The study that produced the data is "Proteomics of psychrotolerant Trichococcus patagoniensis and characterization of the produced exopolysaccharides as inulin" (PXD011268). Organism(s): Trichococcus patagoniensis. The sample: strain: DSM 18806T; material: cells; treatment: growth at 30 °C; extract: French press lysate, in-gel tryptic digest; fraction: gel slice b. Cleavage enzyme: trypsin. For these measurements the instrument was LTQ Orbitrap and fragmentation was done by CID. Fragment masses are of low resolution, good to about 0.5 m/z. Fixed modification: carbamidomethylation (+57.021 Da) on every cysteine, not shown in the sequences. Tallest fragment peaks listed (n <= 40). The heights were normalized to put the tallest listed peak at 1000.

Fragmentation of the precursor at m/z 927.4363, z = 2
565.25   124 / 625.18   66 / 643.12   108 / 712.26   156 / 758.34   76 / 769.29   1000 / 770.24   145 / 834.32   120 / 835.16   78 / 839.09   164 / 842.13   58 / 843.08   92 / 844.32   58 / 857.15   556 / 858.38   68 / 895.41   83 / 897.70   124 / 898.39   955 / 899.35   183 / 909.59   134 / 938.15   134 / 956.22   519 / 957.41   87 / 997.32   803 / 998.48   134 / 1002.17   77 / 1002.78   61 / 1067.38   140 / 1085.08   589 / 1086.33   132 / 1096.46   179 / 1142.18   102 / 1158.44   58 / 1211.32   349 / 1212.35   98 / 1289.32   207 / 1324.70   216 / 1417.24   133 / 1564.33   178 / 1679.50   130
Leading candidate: GIETELDVVEGM(+15.99)QFDR
Conf.: 99%
PTMs: oxidation on M12 | Share of listed intensity explained: 87% | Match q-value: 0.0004 | From protein: Chaperonin GroEL (groEL, A0A2T5I8C0) | Taxon: Trichococcus patagoniensis | Measured neutral mass: 1852.858 Da | Order taken from the database: G1-I2, E3-E5
Peak labels: [(565.25, "y4"), (625.18, "b6-H2O"), (643.12, "b6"), (712.26, "y5"), (758.34, "b7"), (769.29, "y6"), (770.24, "y6 M+1"), (839.09, "b8-H2O"), (842.13, "y14++"), (857.15, "b8"), (898.39, "y7"), (899.35, "y7 M+1"), (938.15, "b9-H2O"), (956.22, "b9"), (957.41, "b9 M+1"), (997.32, "y8"), (998.48, "y8 M+1"), (1067.38, "b10-H2O"), (1085.08, "b10"), (1096.46, "y9"), (1142.18, "b11"), (1211.32, "y10"), (1212.35, "y10 M+1"), (1289.32, "b12"), (1324.70, "y11"), (1417.24, "b13"), (1564.33, "b14"), (1679.50, "b15")]